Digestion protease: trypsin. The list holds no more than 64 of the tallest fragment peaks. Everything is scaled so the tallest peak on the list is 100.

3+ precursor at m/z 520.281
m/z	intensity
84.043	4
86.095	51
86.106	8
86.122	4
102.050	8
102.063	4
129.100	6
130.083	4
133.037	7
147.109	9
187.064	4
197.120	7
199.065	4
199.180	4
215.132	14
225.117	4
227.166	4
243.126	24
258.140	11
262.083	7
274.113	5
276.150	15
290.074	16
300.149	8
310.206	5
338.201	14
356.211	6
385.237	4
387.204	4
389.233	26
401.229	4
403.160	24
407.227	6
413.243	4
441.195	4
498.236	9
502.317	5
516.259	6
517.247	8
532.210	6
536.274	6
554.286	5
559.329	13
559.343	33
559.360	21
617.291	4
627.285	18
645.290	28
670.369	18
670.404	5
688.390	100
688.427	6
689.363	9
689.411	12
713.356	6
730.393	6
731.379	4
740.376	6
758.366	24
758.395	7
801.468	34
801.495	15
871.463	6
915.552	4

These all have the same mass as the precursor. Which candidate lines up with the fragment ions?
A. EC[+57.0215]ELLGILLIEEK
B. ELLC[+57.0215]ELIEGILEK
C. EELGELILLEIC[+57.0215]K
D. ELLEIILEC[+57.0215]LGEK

B, that is, ELLC[+57.0215]ELIEGILEK. Looking at matched b and y ions, we get 3 for A, 10 for B, 0 for C and 1 for D.

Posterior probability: 99%
Peak identities: 688.390 is y6 | 86.095 is L/I immonium | 801.468 is y7 | 559.343 is y5 | 645.290 is b5 | 389.233 is y3 | 758.366 is b6 | 403.160 is internal LC[+57.0215]E | 627.285 is b5-H2O | 670.369 is y6-H2O | 276.150 is y2 | 338.201 is b3-H2O | 258.140 is y2-H2O | 498.236 is b4-H2O | 740.376 is b6-H2O | 516.259 is b4 | 871.463 is b7 | 502.317 is y4 | 617.291 is a5 | 387.204 is internal LLC[+57.0215] | 84.043 is E-H2O immonium